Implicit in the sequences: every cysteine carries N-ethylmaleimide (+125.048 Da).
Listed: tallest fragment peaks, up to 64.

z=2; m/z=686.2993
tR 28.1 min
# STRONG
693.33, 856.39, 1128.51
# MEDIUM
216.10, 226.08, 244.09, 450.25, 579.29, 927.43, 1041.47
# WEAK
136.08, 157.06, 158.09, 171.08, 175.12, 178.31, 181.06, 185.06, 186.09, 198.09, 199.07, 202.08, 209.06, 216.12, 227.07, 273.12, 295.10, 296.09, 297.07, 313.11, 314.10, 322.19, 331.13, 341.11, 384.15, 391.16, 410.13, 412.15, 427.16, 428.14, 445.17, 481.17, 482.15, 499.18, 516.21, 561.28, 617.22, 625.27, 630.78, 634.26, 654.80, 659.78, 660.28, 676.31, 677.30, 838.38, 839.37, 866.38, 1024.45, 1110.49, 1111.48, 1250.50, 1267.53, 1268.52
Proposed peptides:
1) NESNAYNEQFR (99%)
Modified residues: none; Formula: C57H82N18O22; Mass error: -0.8 ppm; Bonds covered: 9 of 10; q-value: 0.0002; Order not shown by the fragments: N1-E2
Marked peaks: 136.08 [imm Y], 158.09 [y_1-NH3], 175.12 [y_1], 186.09 [int(NA)], 202.08 [int(SN)], 216.10 [a_2], 226.08 [b_2-H2O], 227.07 [b_2-NH3], 244.09 [b_2], 273.12 [int(SNA)], 313.11 [b_3-H2O], 314.10 [b_3-NH3], 322.19 [y_2], 331.13 [b_3], 427.16 [b_4-H2O], 428.14 [b_4-NH3], 445.17 [b_4], 450.25 [y_3], 499.18 [b_5-NH3], 516.21 [b_5], 561.28 [y_4-H2O], 579.29 [y_4], 676.31 [y_5-NH3], 677.30 [p-H2O^2+], 693.33 [y_5], 838.38 [y_6-H2O], 839.37 [y_6-NH3], 856.39 [y_6], 927.43 [y_7], 1024.45 [y_8-NH3], 1041.47 [y_8], 1110.49 [y_9-H2O], 1111.48 [y_9-NH3], 1128.51 [y_9]

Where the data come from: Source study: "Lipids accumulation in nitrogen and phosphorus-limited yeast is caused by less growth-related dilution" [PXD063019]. Species listed for the study: Yarrowia lipolytica and Rhodotorula toruloides. Conditions of this sample: strain: IFO0880; material: cells; method: label-free data-dependent acquisition, Orbitrap Fusion Lumos. Digestion was done with trypsin. Fragmentation method: HCD.